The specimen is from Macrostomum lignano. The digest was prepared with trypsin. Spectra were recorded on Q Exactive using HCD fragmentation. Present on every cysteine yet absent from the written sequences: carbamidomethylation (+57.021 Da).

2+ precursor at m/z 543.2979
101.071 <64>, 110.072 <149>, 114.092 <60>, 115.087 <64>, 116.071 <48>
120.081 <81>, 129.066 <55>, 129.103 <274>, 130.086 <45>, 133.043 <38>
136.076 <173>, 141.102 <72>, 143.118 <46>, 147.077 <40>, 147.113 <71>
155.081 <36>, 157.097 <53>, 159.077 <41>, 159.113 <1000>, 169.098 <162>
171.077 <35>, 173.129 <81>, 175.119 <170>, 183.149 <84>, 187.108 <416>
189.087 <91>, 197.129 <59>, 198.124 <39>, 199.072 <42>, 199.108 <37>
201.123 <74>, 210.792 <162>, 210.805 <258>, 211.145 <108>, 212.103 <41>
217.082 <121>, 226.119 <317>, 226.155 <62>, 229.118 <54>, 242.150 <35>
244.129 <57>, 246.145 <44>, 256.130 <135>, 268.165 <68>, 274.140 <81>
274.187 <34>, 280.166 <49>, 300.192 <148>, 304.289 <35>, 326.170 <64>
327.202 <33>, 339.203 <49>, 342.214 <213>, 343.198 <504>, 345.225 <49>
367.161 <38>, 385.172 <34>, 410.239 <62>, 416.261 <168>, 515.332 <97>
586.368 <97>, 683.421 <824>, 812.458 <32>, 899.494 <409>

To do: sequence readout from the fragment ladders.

The precursor's neutral mass is 1084.581 Da, given m/z 543.2979 and charge 2+.

From a start of water plus a proton (19.018), the y ions read from the C-terminal end:
y1 175.119: +156.101 = R
y2 274.187: +99.068 = V
y3 345.225: +71.038 = A
y4 416.261: +71.036 = A
y5 515.332: +99.071 = V
y6 586.368: +71.036 = A
y7 683.421: +97.053 = P
y8 812.458: +129.037 = E
y9 899.494: +87.036 = S
Whole peptide (MH+) minus the last y ion: 186.09 = possibly W, or S + V

Beginning at a proton (1.007), read the b ions from the N-terminus:
b2 187.108: +186.101 = possibly S + V
b3 274.140: +87.032 = S

What the steps support is [gap 186.101]SEPAVAAVR; they leave the rest open.

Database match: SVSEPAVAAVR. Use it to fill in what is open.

SV weighs 186.100, for the gap of 186.101.
Its calculated mass is 1084.588 Da, and the precursor gives 1084.581.

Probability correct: 90%
Annotated peaks: y1 (175.119), y2 (274.187), y3 (345.225), y4 (416.261), y5 (515.332), y6 (586.368), y7 (683.421), y7^2 (342.214), y8 (812.458), y9 (899.494), b2 (187.108), b3 (274.140), b2-H2O (169.098), b3-H2O (256.130), b4-H2O (385.172), a2 (159.113), a3 (246.145), internal SE-CO (189.087), internal SE-H2O (199.072), internal SE (217.082), internal AVA (242.150), internal PAV (268.165), internal PAVA (339.203), internal PAVAA (410.239)